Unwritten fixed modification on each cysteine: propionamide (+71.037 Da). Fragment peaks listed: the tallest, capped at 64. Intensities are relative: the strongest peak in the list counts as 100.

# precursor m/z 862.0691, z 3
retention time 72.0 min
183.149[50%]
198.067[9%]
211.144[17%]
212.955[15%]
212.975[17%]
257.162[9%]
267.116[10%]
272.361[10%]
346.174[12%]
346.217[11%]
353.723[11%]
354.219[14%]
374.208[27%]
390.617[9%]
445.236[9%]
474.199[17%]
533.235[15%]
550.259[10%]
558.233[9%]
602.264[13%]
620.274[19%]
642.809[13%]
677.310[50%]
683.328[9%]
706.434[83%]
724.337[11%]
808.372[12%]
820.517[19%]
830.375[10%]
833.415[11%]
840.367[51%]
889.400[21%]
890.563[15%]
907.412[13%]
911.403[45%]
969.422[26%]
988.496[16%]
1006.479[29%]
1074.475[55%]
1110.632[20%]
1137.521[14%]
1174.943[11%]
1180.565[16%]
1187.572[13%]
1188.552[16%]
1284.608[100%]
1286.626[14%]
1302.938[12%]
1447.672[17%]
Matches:
#1 SAM(ox)SVQSSLVMYPIYAYGSEEQK, 0.90
Mass error: -0.7 ppm
Backbone bonds with an ion: 10 of 22
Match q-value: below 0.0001
Protein match: Glutaryl-CoA dehydrogenase, mitochondrial (GCDH, Q2KHZ9)
Location: 139-161
Protein's organism: Bos taurus
Measured neutral mass: 2583.185 Da
Matched peaks:
y11	1284.608
y9	1074.475
y7	840.367
PI-CO internal	183.149
y6	677.310
y8	911.403
b10	1006.479
YPI internal	374.208
b9-H2O	889.400
b6	620.274
b5-H2O	474.199
y12	1447.672
PI internal	211.144
b10-H2O	988.496
b11	1137.521
b9	907.412
b6-H2O	602.264
y11^2	642.809
y10	1187.572
y12^2	724.337
y14-H2O^2	830.375
y2-H2O	257.162

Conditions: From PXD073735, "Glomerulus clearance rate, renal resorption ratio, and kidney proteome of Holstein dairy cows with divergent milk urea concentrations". Sample origin: Bos taurus. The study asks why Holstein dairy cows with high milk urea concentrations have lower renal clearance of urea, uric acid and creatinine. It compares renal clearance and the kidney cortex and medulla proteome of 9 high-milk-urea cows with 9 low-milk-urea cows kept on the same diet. Sample conditions: strain: German Holstein; material: kidney cortex and medulla; medium: total mixed ration, 15% crude protein. Cleavage enzyme: trypsin. Instrument used: Q Exactive HF.